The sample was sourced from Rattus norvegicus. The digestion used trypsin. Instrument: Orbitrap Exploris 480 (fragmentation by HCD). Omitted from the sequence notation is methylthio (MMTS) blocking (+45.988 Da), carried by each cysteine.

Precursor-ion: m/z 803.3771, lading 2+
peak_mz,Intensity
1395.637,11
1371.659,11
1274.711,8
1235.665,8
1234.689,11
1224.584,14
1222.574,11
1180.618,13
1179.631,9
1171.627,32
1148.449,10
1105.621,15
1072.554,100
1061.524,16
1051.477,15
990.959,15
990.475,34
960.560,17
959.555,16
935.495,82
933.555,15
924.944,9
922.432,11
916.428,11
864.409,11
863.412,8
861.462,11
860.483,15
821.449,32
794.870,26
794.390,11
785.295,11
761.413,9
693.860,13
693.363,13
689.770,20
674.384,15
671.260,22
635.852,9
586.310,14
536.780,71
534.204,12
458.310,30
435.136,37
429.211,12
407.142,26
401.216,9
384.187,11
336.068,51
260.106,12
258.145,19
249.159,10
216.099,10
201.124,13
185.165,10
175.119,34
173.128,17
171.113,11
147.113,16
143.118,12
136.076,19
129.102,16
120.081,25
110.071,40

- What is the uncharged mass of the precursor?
  1604.740 Da. Working: subtract the proton mass 1.00728 from the m/z, then multiply by 2.

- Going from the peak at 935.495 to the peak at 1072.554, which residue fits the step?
  Gap of 137.059 observed, consistent with residue mass 137.059 for histidine (H).

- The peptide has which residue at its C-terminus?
  Arginine (R).

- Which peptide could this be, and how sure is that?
  ACDVVHNFTDAVIR, probability 0.99

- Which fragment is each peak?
  110.07 H immonium
120.08 F immonium
143.12 int. AV-CO
171.11 int. AV
175.12 y1
336.07 b3
407.14 a4
435.14 b4
458.31 y4
534.20 b5
536.78 y9++
586.31 y10++
635.85 y11++
671.26 b6
674.38 y6
693.36 y12++
693.86 y12++ iso1
794.87 precursor-NH3++
821.45 y7
935.50 y8
1072.55 y9
1148.45 b10
1171.63 y10